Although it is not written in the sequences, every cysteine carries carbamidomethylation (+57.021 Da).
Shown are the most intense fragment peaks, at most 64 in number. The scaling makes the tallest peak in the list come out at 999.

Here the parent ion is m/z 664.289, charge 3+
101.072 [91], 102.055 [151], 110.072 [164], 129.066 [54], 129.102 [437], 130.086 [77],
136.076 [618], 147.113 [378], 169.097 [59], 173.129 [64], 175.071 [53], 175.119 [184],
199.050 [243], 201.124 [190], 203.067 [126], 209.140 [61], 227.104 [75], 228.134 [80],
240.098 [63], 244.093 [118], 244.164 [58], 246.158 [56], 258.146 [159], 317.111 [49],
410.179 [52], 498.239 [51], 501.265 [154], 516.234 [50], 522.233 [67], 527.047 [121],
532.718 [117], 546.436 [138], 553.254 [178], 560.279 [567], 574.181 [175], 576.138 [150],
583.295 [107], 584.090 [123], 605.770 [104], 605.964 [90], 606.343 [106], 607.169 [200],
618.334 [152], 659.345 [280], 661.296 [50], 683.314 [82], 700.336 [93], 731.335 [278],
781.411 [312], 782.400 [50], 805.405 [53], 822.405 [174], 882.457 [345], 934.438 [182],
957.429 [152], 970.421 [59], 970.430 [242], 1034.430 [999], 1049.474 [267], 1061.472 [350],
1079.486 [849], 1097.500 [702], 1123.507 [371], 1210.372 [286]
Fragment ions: 147.113 [y1+ +K], 501.265 [y5+], 661.296 [y6+ +C], 1034.430 [y9+ +PM[Oxidation]E], 731.335 [b6+], 957.429 [b8+ +PE], 129.102 [y1-H2O+], 130.086 [y1-NH3+], 258.146 [y2-H2O+], 970.430 [y9-CH4SO+], 102.055 [immonium E]
Candidate sequences:
1. KWEGTEPEPM[Oxidation]ECPGAEK (prob. 0.90)
Modifications: oxidation on M10
Intensity explained: 25%
Backbone bonds with an ion: 5 of 16
Taxon: Trypanosoma brucei
Neutral mass: 1989.845 Da
Order not shown by the fragments: K1-E6, P7-E8, P9-E11, P13-E16

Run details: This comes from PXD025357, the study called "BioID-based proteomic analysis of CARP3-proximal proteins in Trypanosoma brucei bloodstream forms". The sample is from Trypanosoma brucei. Experimental condition: material: cells; time: bloodstream form. Protein digestion was performed with trypsin. Spectra were acquired on Q Exactive. The software merged each recognised isotope cluster into one peak at charge 1.